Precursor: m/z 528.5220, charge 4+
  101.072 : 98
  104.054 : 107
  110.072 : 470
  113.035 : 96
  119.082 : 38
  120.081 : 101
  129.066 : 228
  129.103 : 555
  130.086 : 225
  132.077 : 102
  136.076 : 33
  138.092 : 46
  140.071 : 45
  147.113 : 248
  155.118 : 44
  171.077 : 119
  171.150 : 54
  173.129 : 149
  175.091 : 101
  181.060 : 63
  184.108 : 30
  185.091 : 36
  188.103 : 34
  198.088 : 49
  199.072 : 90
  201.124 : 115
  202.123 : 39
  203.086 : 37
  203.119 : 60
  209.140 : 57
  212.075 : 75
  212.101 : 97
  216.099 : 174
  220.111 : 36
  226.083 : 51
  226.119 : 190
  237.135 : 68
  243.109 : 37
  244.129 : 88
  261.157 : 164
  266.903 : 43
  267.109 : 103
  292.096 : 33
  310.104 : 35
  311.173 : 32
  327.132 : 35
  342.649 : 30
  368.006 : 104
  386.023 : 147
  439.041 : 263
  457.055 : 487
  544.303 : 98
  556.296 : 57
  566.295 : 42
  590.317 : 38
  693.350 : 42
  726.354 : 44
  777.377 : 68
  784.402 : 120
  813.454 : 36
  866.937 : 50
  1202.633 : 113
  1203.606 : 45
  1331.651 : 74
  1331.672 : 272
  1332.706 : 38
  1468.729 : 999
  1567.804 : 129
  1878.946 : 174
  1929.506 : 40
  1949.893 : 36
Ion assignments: 101.072: imm(Q), 104.054: imm(M), 110.072: imm(H), 129.103: y1-H2O, 130.086: y1-NH3, 147.113: y1, 173.129: internal TV-CO, 188.103: a2, 198.088: b2-H2O, 199.072: b2-NH3, 201.124: internal TV, 209.140: internal VH-CO, 216.099: b2, 237.135: internal VH, 243.109: internal NQ, 244.129: y2-NH3, 261.157: y2, 267.109: internal HE, 327.132: b3-NH3, 544.303: y10(2+), 556.296: y15(3+), 726.354: y13-NH3(2+), 784.402: y14(2+), 1202.633: y11, 1331.672: y12, 1468.729: y13, 1567.804: y14, 1878.946: y17-NH3
Peptide call: TNQTVVHEDNAAIRGMINK (confident)
Calculated mass: 2110.0589 Da
Matched intensity: 59%
Cleavages seen: 9 of 18
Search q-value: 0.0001
Observed mass: 2110.059 Da

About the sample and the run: The sample comes from Bacillus subtilis subsp. subtilis str. 168. Recorded for this sample: strain: 168. Digested with trypsin. Acquisition instrument: Q Exactive.